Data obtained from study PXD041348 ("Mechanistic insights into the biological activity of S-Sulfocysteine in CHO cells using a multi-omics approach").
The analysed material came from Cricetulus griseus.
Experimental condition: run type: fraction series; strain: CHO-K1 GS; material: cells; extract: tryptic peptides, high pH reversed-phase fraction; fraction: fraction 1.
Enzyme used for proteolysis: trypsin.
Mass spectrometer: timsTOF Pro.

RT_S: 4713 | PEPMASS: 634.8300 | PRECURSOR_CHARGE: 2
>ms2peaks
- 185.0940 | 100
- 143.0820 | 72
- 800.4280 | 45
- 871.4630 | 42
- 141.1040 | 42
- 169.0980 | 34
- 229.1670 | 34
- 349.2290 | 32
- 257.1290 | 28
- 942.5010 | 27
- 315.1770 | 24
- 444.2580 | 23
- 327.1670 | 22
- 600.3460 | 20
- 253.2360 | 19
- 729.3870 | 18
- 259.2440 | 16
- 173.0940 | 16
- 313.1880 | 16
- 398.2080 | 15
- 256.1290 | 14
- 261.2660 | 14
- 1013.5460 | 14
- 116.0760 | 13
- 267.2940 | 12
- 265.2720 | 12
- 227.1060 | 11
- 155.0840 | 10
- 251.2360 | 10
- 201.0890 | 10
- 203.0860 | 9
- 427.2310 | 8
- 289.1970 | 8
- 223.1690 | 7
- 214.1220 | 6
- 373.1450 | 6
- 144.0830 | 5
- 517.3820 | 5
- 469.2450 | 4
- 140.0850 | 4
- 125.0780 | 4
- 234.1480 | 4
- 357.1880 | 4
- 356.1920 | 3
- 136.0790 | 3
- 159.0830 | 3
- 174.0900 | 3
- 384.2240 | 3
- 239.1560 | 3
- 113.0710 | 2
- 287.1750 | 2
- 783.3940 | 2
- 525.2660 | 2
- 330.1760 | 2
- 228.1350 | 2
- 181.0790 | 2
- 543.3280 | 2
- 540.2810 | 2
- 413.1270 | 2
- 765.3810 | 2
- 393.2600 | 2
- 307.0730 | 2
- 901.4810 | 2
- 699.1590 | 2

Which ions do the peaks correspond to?
141.1040 = internal PA-CO, 143.0820 = internal AA, 169.0980 = internal PA, 173.0940 = internal AT, 185.0940 = b2, 201.0890 = internal AE, 228.1350 = a3, 256.1290 = b3, 327.1670 = b4, 330.1760 = y3-NH3, 356.1920 = y7-H2O++, 398.2080 = b5, 427.2310 = y4-NH3, 444.2580 = y4, 469.2450 = b6, 540.2810 = b7, 543.3280 = y5, 600.3460 = y6, 729.3870 = y7, 783.3940 = y8-NH3, 800.4280 = y8, 871.4630 = y9, 942.5010 = y10, 1013.5460 = y11

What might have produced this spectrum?
[Acetyl]-AAAAAAAEGVPATR (very high, 99%)

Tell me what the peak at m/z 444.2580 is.
Identity of m/z 444.2580: y4 - the last 4 residues (PATR), charge 1+.

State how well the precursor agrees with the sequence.
The calculated m/z equals 634.8333; accordingly, the error equals -5.2 ppm.